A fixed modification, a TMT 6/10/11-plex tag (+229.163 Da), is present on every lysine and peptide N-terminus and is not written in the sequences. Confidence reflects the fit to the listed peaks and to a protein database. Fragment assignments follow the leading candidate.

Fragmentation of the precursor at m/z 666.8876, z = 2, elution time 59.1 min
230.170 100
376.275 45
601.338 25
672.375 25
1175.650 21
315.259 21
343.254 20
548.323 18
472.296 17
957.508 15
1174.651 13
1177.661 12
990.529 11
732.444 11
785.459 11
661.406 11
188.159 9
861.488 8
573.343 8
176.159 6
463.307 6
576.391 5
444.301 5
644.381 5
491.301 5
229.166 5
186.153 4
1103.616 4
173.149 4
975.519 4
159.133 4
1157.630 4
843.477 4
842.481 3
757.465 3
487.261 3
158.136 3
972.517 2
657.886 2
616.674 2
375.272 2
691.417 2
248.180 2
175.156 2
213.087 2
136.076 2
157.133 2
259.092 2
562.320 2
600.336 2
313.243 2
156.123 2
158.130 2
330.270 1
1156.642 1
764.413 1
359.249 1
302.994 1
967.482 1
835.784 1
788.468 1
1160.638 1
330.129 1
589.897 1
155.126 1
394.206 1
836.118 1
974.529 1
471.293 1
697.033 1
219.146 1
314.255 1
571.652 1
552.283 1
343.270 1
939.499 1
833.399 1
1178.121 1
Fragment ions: 376.275 (y_1 +K) | 491.301 (y_2 +D) | 548.323 (y_3 +G) | 661.406 (y_4 +L) | 732.444 (y_5 +A) | 861.488 (y_6 +E) | 990.529 (y_7 +E) | 343.254 (b_1 +I) | 472.296 (b_2 +E) | 601.338 (b_3 +E) | 672.375 (b_4 +A) | 785.459 (b_5 +L) | 842.481 (b_6 +G) | 957.508 (b_7 +D) | 359.249 (y_1-NH3) | 644.381 (y_4-NH3) | 843.477 (y_6-H2O) | 972.517 (y_7-H2O) | 939.499 (b_7-H2O) | 315.259 (a_1) | 444.301 (a_2) | 573.343 (a_3) | 757.465 (a_5) | 657.886 (p-H2O 2+) | 259.092 (EE internal) | 330.129 (EEA internal) | 230.170 (tag ion)
Peptide matches:
* IEEALGDK, 99%
Chemical formula: C53[13C]8H103N11[15N]2O19 | Calculated mass: 1331.7702 Da | Bonds covered: 7 of 7 | Protein: Beta-enolase (ENO3, F7C959) | Species: Equus caballus | Order not shown by the fragments: none

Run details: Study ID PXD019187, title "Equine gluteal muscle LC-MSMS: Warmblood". Sample: Equus caballus. Experimental condition: strain: Warmblood; material: gluteus medius muscle; mixed groups: myofibrillar myopathy and control horses in one TMT10 set; extract: RIPA buffer protein extract, tryptic peptides. Enzyme: trypsin. Instrument used: Q Exactive HF.